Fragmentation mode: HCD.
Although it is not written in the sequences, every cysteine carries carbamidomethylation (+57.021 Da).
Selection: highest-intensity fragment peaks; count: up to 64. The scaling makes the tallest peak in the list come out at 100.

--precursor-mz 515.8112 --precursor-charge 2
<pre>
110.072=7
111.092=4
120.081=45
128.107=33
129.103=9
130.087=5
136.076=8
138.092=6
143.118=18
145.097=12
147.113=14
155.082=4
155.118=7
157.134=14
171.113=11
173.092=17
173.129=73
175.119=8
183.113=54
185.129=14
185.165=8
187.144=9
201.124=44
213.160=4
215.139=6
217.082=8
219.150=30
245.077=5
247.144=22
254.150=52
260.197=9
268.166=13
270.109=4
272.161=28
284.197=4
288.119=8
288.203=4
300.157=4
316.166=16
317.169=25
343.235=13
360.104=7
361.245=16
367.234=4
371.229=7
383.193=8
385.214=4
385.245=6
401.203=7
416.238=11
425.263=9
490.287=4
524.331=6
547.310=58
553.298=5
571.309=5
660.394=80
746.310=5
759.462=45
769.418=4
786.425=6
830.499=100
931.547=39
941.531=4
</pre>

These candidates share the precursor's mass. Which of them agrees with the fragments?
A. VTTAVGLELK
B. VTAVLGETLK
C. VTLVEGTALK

VTAVLGETLK, listed as B.

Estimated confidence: secure, 99%
Assignments: 147.113 [y(1)] | 260.197 [y(2)] | 361.245 [y(3)] | 490.287 [y(4)] | 547.310 [y(5)] | 660.394 [y(6)] | 759.462 [y(7)] | 830.499 [y(8)] | 931.547 [y(9)] | 201.124 [b(2)] | 272.161 [b(3)] | 371.229 [b(4)] | 129.103 [y(1)-H2O] | 130.087 [y(1)-NH3] | 343.235 [y(3)-H2O] | 183.113 [b(2)-H2O] | 254.150 [b(3)-H2O] | 173.129 [a(2)] | 143.118 [int. AV-CO] | 145.097 [int. TA-CO] | 155.082 [int. TA-H2O] | 171.113 [int. AV] | 173.092 [int. TA] | 185.165 [int. VL-CO] | 187.144 [int. TL-CO] | 213.160 [int. VL] | 215.139 [int. TL] | 270.109 [int. GET-H2O] | 284.197 [int. AVL] | 288.119 [int. GET] | 300.157 [int. LGE] | 385.245 [int. TAVL] | 401.203 [int. LGET]